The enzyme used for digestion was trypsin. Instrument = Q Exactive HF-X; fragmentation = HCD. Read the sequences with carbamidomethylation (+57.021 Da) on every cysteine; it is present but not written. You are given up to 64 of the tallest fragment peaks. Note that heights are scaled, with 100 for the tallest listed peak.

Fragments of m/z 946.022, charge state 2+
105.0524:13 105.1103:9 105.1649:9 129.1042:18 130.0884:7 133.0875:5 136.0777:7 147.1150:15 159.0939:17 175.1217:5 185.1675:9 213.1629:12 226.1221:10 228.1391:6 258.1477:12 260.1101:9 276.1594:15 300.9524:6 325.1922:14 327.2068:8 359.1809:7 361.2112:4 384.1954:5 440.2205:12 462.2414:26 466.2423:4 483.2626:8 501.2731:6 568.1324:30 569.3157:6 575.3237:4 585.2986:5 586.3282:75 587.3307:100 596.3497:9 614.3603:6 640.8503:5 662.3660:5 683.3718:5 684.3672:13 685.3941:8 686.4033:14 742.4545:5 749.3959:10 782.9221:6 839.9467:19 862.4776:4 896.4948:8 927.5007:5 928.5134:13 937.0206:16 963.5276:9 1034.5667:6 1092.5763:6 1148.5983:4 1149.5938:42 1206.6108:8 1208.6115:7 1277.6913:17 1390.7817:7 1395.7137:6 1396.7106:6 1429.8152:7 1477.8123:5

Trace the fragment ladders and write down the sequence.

Precursor m/z 946.022 at 2+ works out to 1890.029 Da neutral mass.

y ladder (C-terminus first), start = water + proton (19.018):
y1 147.1150: +128.0972 = K
y2 276.1594: +129.0444 = E
y3 462.2414: +186.0820 = W
y4 575.3237: +113.0823 = L/I
y5 662.3660: +87.0423 = S
y6 749.3959: +87.0299 = S
y7 862.4776: +113.0817 = L/I
y8 963.5276: +101.0500 = T
y9 1092.5763: +129.0487 = E
y10 1149.5938: +57.0175 = G
y11 1277.6913: +128.0975 = K
y12 1390.7817: +113.0904 = L/I
y13 1477.8123: +87.0306 = S
The gap from the last y ion to the whole peptide (MH+) is 413.22, which corresponds to an unresolved gap

Reading from the N-terminal end, the b series starts at a proton (1.007):
b2 213.1629: +212.1556 = a gap that could be L/I + V
b3 327.2068: +114.0439 = N
b5 501.2731: +174.0663 = a mass that would fit S + S
b6 614.3603: +113.0872 = L/I
b7 742.4545: +128.0942 = K
b9 928.5134: +186.0589 = a gap that could be A + D, or E + G

Between the cleavages of b 327.2068 and y 1477.8123, by the precursor mass: 87.02 = S

Reading, N- to C-terminus: (212.1556 Da)NSSLKGETLSSLWEK (unresolved stretches are given as masses). Leu and Ile weigh the same, so both are written L.

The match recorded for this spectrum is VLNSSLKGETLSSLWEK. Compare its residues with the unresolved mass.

VL accounts for the 212.1556 gap (calc. 212.152).
The whole peptide comes to 1890.010 Da, against 1890.029 measured.

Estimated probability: 90%
Peak assignments:
mz,ion
1149.5938,y10
462.2414,y3
839.9467,y15^2
129.1042,y1-18
1277.6913,y11
159.0939,immonium W
937.0206,precursor-18^2
276.1594,y2
147.1150,y1
928.5134,b9
213.1629,b2
258.1477,y2-18
749.3959,y6
185.1675,a2
963.5276,y8
596.3497,b6-18
327.2068,b3
483.2626,b5-18
896.4948,y16^2
1390.7817,y12
1429.8152,b14
130.0884,y1-17
1092.5763,y9
614.3603,b6
501.2731,b5
228.1391,int. LN
782.9221,y14^2
662.3660,y5
1477.8123,y13
742.4545,b7
862.4776,y7
575.3237,y4